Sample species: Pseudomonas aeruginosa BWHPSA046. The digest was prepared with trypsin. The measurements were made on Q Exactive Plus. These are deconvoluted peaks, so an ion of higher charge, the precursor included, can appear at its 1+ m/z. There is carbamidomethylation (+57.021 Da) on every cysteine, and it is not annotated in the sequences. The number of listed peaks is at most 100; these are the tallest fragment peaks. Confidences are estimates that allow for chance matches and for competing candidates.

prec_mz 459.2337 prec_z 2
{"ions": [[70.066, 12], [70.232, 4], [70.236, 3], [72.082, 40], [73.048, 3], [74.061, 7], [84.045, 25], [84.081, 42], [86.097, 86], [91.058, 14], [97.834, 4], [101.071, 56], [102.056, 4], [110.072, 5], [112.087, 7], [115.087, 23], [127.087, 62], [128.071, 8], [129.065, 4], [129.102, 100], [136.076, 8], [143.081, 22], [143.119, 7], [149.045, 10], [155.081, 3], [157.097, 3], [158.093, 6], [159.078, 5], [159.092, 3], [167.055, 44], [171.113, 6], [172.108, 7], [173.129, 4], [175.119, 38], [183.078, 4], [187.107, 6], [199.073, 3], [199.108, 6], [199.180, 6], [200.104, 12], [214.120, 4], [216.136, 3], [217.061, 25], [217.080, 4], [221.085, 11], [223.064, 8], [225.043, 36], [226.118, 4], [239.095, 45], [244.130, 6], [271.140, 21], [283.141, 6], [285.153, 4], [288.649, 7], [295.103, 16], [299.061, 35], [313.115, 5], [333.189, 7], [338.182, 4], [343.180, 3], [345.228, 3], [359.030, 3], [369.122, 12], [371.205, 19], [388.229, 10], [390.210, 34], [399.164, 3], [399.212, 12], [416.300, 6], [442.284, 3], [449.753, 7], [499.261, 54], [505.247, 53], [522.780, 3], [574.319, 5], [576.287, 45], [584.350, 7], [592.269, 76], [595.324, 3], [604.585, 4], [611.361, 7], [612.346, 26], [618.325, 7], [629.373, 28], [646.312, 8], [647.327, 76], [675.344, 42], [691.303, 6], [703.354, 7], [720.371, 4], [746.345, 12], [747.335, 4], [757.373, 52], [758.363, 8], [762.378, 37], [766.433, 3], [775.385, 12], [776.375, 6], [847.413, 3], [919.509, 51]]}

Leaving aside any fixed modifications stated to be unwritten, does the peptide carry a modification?
No modifications to list.

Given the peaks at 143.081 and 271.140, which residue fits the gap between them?
The gap comes to 128.059. The residue that fits is glutamine (Q), residue mass 128.059.

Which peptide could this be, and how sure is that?
1. AAQAAGSWR - 0.98

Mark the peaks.
- y1, 175.119
- y4, 505.247
- y5, 576.287
- y5^2, 288.649
- y6, 647.327
- y7, 775.385
- b2, 143.081
- b3, 271.140
- y1-NH3, 158.093
- y7-H2O, 757.373
- y7-NH3, 758.363
- a2, 115.087
- internal-AAG, 200.104
- imm Q-NH3, 84.045
- imm Q, 101.071
- imm R-NH3, 112.087
- imm W, 159.092

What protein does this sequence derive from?
Aliphatic amidase expression-regulating protein (amiC, P27017), residues 299 to 307.